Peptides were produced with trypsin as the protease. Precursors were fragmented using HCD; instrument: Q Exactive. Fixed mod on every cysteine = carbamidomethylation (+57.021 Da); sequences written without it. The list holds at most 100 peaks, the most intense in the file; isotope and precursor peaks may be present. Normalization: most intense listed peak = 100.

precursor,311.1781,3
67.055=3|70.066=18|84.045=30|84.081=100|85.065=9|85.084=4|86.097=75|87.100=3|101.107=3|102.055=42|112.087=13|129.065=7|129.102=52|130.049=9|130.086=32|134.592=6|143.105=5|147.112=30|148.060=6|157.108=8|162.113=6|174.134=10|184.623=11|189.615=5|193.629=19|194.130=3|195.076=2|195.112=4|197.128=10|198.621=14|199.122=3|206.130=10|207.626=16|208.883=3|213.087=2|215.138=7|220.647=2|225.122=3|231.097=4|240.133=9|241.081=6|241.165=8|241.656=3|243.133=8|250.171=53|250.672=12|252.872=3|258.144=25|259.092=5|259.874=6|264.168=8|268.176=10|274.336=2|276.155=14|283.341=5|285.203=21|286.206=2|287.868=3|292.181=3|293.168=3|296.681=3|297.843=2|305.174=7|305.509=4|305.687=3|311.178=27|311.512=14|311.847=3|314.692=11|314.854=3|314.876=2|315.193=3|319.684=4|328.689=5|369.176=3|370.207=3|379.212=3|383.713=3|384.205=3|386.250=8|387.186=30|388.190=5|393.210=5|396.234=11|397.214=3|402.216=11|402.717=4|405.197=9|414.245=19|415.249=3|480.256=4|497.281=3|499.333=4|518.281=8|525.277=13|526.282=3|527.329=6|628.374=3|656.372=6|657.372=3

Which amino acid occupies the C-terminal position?
K = lysine.

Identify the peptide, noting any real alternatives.
RKELEEK
Confidence: high, 98%
Alternatives: none in contention

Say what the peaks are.
ion	m/z
y1	147.11
y2	276.16
y3	405.20
y4	518.28
b2	285.20
b2²⁺	143.11
b3	414.25
b3²⁺	207.63
b4	527.33
b4²⁺	264.17
b5	656.37
b5²⁺	328.69
b6²⁺	393.21
y1-H2O	129.10
y1-NH3	130.09
y2-H2O	258.14
y3-H2O	387.19
b2-NH3	268.18
b2-NH3²⁺	134.59
b3-H2O	396.23
b3-NH3	397.21
b3-H2O²⁺	198.62
b5-H2O²⁺	319.68
b6-H2O²⁺	384.21
a3	386.25
a4	499.33
a5	628.37
p-H2O³⁺	305.17
p³⁺	311.18
imm. E-H2O	84.05
imm. K-NH3	84.08
imm. L/I	86.10
imm. K	101.11
imm. E	102.06
imm. R-NH3	112.09
imm. K-NH3+i	85.08
imm. L/I+i	87.10
b3-H2O²⁺+i	199.12
b2+i	286.21
p-H2O³⁺+i	305.51
p³⁺+i	311.51
p³⁺+2i	311.85
y3-H2O+i	388.19
b3+i	415.25
b5+i	657.37

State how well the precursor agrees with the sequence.
The calculated m/z is 311.1784, so the error is -1.0 ppm.